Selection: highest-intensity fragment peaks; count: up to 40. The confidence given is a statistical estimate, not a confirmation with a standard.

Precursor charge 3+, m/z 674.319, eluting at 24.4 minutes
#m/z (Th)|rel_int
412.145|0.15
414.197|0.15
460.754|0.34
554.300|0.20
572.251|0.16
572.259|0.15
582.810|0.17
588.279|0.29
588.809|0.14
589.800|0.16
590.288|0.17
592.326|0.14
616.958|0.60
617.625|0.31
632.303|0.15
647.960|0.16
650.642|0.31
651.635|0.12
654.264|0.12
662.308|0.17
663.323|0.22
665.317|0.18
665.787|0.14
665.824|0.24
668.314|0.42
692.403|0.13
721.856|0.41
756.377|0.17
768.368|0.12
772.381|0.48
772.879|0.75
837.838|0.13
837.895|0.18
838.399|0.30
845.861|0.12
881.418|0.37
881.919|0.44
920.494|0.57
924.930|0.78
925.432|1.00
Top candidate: ATSSMTYDHHAQVSSSIAK
Assignment confidence: confident
Mods: none; Calculated monoisotopic mass: 2019.9320 Da; Share of listed intensity explained: 58%; Protein match: Elongation factor G (fusA, A0A5C6KWV3); Protein's organism: Phocaeicola dorei
Fragment assignments: y6 (592.326) | y11++ (582.810) | y13++ (721.856) | y14++ (772.381) | y15++ (837.895) | y16++ (881.418) | y17++ (924.930) | y17+++ (616.958) | y18+++ (650.642) | b12++ (665.787) | b16++ (845.861) | prec-H2O+++ (668.314) | y14++ M+1 (772.879) | y15++ M+1 (838.399) | y16++ M+1 (881.919) | y17++ M+1 (925.432)

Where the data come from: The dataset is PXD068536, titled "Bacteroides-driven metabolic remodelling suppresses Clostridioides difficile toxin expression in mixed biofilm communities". Sample origin: Phocaeicola dorei CL02T00C15. Conditions of this sample: strain: CL02T00C15; medium: SAB+ broth. Enzyme used for proteolysis: trypsin. The instrument in this experiment was timsTOF Pro.